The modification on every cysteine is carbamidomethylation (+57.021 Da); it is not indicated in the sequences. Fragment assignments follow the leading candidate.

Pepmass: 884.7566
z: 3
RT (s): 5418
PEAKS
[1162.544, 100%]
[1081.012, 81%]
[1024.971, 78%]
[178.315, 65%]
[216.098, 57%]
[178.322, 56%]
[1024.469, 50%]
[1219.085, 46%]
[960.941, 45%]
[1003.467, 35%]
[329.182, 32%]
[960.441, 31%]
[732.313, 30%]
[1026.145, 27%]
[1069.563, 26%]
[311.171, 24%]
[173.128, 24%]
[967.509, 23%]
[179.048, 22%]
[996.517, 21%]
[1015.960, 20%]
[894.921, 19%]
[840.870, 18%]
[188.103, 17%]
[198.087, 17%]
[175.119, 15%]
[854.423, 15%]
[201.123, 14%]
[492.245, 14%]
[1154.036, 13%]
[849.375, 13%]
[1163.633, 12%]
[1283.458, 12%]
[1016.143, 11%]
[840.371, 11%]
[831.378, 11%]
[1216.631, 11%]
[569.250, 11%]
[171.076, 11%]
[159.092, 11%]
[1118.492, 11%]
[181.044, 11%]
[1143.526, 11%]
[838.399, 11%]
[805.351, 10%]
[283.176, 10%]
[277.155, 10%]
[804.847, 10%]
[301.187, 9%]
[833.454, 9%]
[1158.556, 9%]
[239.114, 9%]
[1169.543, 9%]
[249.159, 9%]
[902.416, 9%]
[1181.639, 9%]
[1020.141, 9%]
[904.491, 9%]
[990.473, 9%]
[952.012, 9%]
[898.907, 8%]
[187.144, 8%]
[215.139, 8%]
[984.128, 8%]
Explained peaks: 175.119 is y1 | 569.250 is y4 | 732.313 is y5 | 831.378 is y6 | 902.416 is y7 | 1003.467 is y8 | 1118.492 is y9 | 894.921 is y15++ | 960.441 is y16++ | 1024.469 is y17++ | 1081.012 is y18++ | 1162.544 is y19++ | 1219.085 is y20++ | 216.098 is b2 | 329.182 is b3 | 492.245 is b4 | 1015.960 is y17-NH3++ | 1154.036 is y19-NH3++ | 198.087 is b2-H2O | 311.171 is b3-H2O | 188.103 is a2 | 301.187 is a3 | 173.128 is internal SL-CO | 187.144 is internal TL-CO | 201.123 is internal SL | 215.139 is internal TL | 249.159 is internal LY-CO | 277.155 is internal LY | 960.941 is y16++ M+1 | 1024.971 is y17++ M+1
Top candidate: NTLYLQMNSLRAEDTAVYYCAR
Estimated probability: 99%
Formula: C114H178N32O37S2
Matched intensity: 62%
Cleavages seen: 13 of 21
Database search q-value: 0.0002
Order not shown by the fragments: N1-T2, N8-E13, Y19-A21

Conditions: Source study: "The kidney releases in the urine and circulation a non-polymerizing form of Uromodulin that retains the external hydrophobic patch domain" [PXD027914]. Species of origin: Homo sapiens. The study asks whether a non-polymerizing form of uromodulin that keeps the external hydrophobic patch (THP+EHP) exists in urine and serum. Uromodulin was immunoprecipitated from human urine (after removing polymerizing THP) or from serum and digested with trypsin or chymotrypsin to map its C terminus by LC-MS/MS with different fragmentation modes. Recorded for this sample: method: Orbitrap Fusion Lumos, trypsin digest, EThcD. The proteins had been digested by trypsin. How were the ions fragmented? By HCD.